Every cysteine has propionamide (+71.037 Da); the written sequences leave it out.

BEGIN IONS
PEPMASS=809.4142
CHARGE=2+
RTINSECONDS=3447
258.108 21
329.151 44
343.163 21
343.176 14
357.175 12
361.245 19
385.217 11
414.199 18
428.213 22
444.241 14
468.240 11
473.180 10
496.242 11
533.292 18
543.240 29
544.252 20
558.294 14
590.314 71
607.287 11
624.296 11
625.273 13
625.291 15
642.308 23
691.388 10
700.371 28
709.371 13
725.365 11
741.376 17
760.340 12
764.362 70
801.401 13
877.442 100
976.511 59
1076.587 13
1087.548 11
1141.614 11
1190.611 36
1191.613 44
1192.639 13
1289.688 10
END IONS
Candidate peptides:
* AEQVDVVLCGGDTLK (secure, 99%)
Molecular formula: C68H116N18O25S; Theoretical neutral mass: 1616.8080 Da; Cleavages seen: 10 of 14; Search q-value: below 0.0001; Organism: Homo sapiens
Fragment annotation: {"361.245": "y_3+", "533.292": "y_5+", "590.314": "y_6+", "764.362": "y_7+", "877.442": "y_8+", "976.511": "y_9+", "1190.611": "y_11+", "1289.688": "y_12+", "709.371": "y_13++", "428.213": "b_4+", "543.240": "b_5+", "642.308": "b_6+", "741.376": "b_7+", "700.371": "y_13-H2O++", "624.296": "b_6-H2O+", "625.291": "b_6-NH3+", "258.108": "int(EQ)", "343.163": "int(QVD)", "357.175": "int(EQV)", "1191.613": "y_11+ isotope"}

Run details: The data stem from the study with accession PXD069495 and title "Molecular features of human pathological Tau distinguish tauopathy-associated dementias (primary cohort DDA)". The sample was sourced from Homo sapiens. Experimental condition: material: cerebral cortex; clinical group: Alzheimer disease; extract: sarkosyl-insoluble fraction. The protein sample was treated with trypsin for digestion. The data come from timsTOF Pro.